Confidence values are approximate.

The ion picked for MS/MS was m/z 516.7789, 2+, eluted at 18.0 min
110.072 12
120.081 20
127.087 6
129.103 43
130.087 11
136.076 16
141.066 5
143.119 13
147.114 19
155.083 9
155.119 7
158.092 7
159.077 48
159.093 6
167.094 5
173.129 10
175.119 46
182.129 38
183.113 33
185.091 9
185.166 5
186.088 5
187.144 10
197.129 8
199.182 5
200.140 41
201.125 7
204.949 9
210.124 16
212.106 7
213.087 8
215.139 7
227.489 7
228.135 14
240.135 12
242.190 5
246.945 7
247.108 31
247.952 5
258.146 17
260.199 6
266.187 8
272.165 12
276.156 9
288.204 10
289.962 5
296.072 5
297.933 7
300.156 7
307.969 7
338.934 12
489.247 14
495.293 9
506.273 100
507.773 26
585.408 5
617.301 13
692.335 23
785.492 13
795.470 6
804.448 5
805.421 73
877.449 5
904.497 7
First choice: QVLE[Carbamidomethyl]PSFR
How sure: probable
Chemical formula: C46H73N13O14
Backbone bonds with an ion: 5 of 7
Taxon: Homo sapiens
Measured neutral mass: 1031.543 Da
Order not shown by the fragments: P5-F7
Interpreted peaks:
F immonium	120.081
y(1)-NH3	158.092
y(1)	175.119
a(2)	200.140
b(2)-H2O	210.124
b(2)	228.135
y(4)-NH3	489.247
y(4)	506.273
p-H2O 2+	507.773
y(5)	692.335
y(6)	805.421
y(7)	904.497

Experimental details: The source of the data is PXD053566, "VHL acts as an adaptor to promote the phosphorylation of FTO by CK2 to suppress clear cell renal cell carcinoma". This sample is of Homo sapiens origin. The study asks how loss of the VHL E3 ligase drives clear cell renal cell carcinoma, and proposes that VHL binds the m6A demethylase FTO and acts as an adaptor for CK2 phosphorylation of FTO. Two proteomics runs are deposited, likely from interaction or phosphorylation analysis of cultured cells. Digestion enzyme: trypsin. Precursors were fragmented using HCD; instrument: Q Exactive HF.